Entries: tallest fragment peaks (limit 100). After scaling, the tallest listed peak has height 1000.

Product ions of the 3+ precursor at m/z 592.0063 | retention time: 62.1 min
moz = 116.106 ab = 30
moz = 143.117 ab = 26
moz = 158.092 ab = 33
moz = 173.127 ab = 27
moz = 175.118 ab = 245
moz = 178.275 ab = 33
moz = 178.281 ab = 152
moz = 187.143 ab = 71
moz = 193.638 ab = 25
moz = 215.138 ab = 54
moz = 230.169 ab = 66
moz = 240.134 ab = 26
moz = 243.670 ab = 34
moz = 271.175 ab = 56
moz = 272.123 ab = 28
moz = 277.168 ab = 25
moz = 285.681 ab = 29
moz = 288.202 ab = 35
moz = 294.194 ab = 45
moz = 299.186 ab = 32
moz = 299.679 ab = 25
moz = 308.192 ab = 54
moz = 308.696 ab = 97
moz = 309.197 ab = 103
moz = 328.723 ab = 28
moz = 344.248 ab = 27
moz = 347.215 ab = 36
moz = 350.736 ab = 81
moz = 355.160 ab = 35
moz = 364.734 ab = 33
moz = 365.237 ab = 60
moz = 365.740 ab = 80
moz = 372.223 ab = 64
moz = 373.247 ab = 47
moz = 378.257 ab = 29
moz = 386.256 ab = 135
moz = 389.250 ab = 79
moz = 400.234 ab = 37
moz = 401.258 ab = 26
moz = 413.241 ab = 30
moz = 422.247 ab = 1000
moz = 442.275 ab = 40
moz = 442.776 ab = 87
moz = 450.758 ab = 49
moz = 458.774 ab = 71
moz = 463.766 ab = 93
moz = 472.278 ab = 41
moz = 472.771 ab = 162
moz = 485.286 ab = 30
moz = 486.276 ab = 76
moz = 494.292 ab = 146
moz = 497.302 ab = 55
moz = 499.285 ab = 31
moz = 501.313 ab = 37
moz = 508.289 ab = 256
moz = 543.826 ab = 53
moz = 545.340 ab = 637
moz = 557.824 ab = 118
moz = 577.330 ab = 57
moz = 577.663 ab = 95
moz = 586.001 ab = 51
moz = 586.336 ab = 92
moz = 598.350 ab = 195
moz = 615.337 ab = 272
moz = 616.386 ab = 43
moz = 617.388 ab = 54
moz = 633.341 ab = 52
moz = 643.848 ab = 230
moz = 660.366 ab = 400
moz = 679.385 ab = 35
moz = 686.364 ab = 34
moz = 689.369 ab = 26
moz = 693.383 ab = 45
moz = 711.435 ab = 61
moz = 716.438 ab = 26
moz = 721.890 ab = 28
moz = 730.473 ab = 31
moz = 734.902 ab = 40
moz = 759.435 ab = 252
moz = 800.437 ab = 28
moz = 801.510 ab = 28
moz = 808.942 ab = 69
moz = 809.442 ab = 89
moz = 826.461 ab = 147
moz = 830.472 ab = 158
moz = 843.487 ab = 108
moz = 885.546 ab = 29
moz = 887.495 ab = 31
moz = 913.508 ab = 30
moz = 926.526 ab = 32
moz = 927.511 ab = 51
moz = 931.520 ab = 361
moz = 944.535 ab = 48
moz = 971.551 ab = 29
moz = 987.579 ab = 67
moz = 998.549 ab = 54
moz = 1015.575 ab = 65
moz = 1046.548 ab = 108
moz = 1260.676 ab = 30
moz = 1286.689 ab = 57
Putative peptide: [TMT6plex]-RQTLDTAVDGVTIR [99%]
Mods: a TMT 6/10/11-plex tag on the N-terminus
Molecular formula: C72[13C]4H133N22[15N]O25
Theoretical neutral mass: 1772.9948 Da
Mass error: +1.3 ppm
Matched intensity: 70%
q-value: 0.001
Order not shown by the fragments: none
Annotated peaks: {"b(5)++": 422.247, "y(5)+": 545.340, "y(6)+": 660.366, "y(9)+": 931.520, "b(9)++": 615.337, "b(7)++": 508.289, "y(7)+": 759.435, "y(1)+": 175.118, "b(10)++": 643.848, "b(3)-NH3+": 598.350, "b(6)++": 472.771, "y(8)+": 830.472, "b(5)-NH3+": 826.461, "b(8)++": 557.824, "b(5)+": 843.487, "y(10)+": 1046.548, "b(6)-H2O++": 463.766, "precursor-H2O+++ isotope": 586.336, "y(3)+": 389.250, "int(TL-CO)": 187.143, "a(7)+": 987.579, "tag ion": 230.169, "b(7)+": 1015.575, "y(3)-NH3+": 372.223, "b(4)-NH3+": 711.435, "b(10)+": 1286.689, "y(2)-NH3+": 271.175, "b(2)-NH3+": 497.302, "b(7)-NH3+": 998.549, "b(3)++": 308.192, "int(TL)": 215.138, "precursor-H2O+++": 586.001, "b(6)-NH3+": 927.511, "b(6)+": 944.535, "b(11)++": 693.383, "b(12)-H2O++": 734.902, "y(2)+": 288.202, "y(13)-NH3++": 686.364, "y(1)-NH3+": 158.092, "b(4)++": 364.734, "b(3)-H2O++": 299.186, "b(6)-H2O+": 926.526, "b(7)-H2O++": 499.285, "y(9)-H2O+": 913.508, "y(12)+": 1260.676, "b(5)-H2O++": 413.241, "int(VDG)": 272.123, "b(3)-NH3++": 299.679, "b(1)++": 193.638}

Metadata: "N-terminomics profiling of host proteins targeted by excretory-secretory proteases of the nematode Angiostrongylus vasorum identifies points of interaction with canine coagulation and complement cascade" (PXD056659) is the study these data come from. Species in the dataset: Canis lupus familiaris and Angiostrongylus vasorum. Experimental condition: material: serum; health: healthy; tmt channels: Angiostrongylus vasorum ESP-treated and PBS control, 5 dogs each; extract: post-polymer N-terminal peptides (TAILS). Proteolysis was carried out with trypsin. Instrument: Orbitrap Fusion Lumos, HCD.